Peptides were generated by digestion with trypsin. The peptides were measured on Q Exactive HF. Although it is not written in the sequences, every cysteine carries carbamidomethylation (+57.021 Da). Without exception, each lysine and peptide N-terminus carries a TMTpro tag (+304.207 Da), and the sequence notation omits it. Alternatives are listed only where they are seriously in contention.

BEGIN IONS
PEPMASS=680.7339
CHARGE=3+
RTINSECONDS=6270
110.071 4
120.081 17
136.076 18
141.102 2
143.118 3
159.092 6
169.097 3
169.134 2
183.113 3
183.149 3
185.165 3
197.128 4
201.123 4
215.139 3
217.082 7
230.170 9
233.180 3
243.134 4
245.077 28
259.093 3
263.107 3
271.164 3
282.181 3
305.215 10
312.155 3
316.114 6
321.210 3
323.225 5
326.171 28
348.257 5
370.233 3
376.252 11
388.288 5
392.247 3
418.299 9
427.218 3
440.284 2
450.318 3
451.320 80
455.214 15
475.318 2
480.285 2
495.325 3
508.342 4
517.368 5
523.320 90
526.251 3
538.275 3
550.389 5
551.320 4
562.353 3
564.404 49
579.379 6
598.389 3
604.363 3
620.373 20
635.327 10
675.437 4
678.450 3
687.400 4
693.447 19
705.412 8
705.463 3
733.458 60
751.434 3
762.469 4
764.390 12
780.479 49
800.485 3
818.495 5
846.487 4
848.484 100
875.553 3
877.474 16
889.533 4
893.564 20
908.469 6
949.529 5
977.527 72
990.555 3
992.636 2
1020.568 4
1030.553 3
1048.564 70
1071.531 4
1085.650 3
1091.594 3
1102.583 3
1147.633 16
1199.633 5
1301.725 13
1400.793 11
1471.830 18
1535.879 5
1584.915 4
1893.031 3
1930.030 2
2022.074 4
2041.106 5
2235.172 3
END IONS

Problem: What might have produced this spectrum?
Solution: AFPLDEAVLSELK
Match probability: 99%

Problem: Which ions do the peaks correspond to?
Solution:
mz,ion
848.48,b5
523.32,b2
451.32,y1
977.53,b6
1048.56,b7
733.46,b4
564.40,y2
780.48,y4
326.17,internal PLD
245.08,internal DE
620.37,b3
893.56,y5
693.45,y3
120.08,immonium F
1147.63,b8
455.21,internal PLDE
376.25,b1
305.22,tag ion
217.08,internal SE
316.11,internal DEA
949.53,a6
348.26,a1
675.44,y3-H2O
201.12,internal LS
1020.57,a7
762.47,y4-H2O
243.13,internal EL
526.25,internal PLDEA
183.11,internal LS-H2O
1030.55,b7-H2O
705.46,a4
495.33,a2
215.14,internal EL-CO
875.55,y5-H2O
992.64,y6

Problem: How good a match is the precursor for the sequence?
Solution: Theoretical m/z 680.7339; mass error -0.1 ppm.